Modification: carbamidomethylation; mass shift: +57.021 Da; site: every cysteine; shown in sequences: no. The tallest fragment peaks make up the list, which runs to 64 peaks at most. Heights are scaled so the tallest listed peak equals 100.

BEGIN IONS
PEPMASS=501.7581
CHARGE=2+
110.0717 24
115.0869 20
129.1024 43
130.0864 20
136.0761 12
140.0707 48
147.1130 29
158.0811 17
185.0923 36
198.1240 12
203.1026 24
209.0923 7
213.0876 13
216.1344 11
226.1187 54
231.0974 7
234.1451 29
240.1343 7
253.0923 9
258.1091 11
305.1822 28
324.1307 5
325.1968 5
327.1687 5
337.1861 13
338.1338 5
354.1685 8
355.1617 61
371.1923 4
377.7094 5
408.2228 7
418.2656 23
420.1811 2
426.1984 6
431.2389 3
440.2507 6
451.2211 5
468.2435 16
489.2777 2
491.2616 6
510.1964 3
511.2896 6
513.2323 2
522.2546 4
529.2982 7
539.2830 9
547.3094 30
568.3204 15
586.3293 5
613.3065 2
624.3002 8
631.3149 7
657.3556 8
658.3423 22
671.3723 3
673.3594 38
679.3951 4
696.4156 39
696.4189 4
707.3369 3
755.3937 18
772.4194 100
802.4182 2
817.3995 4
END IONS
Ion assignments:
772.4194,y7+
355.1617,internal-PQE
129.1024,y1-H2O+
547.3094,y5+
234.1451,y2+
147.1130,y1+
305.1822,y3+
203.1026,a2+
418.2656,y4+
658.3423,y6-NH3+
130.0864,y1-NH3+
755.3937,y7-NH3+
468.2435,internal-PQEI
213.0876,b2-H2O+
216.1344,y2-H2O+
539.2830,internal-PQEIA
657.3556,y6-H2O+
231.0974,b2+
529.2982,y5-H2O+
377.7094,y7-H2O++
327.1687,internal-TPQ
371.1923,internal-QEI
Potential peptides:
* ETPQEIASK	0.99
PTMs: none | Chemical formula: C42H71N11O17 | Monoisotopic mass: 1001.5029 Da | Species: Mus musculus | Order taken from the database: E1-T2, P3-Q4

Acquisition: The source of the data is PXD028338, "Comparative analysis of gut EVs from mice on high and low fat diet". The sample analysed here came from Mus musculus. Recorded for this sample: material: small intestine-derived extracellular vesicles; treatment: high-fat diet; extract: ultracentrifugation and sucrose cushion EV pellet. Proteolysis: trypsin. Note that the instrument was Q Exactive HF.